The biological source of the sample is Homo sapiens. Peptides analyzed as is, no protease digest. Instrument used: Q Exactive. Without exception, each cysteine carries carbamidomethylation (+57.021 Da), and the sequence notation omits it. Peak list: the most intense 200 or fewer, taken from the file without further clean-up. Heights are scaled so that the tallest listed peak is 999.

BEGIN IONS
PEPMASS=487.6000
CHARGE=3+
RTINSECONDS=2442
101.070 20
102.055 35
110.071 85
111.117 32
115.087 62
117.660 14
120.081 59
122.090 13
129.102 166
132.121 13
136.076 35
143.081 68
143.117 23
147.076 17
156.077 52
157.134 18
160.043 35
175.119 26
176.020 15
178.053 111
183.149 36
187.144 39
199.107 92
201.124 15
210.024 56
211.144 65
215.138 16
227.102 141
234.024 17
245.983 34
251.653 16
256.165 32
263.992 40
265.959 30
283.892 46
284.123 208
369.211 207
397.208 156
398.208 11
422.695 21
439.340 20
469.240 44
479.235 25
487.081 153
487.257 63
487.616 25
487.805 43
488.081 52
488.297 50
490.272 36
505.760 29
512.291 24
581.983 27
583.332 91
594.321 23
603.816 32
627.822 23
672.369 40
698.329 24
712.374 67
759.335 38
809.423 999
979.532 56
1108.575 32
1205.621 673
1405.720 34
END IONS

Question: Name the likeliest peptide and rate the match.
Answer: AALPEGLPEASRLH, probability 99%

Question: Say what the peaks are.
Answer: y1 at 156.077 | y4 at 512.291 | y5 at 583.332 | y6 at 712.374 | y7 at 809.423 | y9 at 979.532 | y9^2 at 490.272 | y10 at 1108.575 | y11 at 1205.621 | b2 at 143.081 | b3 at 256.165 | a2 at 115.087 | internal-LP-28 at 183.149 | internal-PE-28 at 199.107 | internal-LP at 211.144 | internal-PE at 227.102 | internal-PEG at 284.123 | internal-LPEG at 397.208 | imm E at 102.055 | imm H at 110.071 | internal-LPEG iso1 at 398.208

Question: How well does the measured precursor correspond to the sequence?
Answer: Theoretical m/z 487.6001; mass error -0.1 ppm.

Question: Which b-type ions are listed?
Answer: b2 and b3.

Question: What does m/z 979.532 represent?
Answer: m/z 979.532 is labelled y9, which refers to the last 9 residues (GLPEASRLH), charge 1+.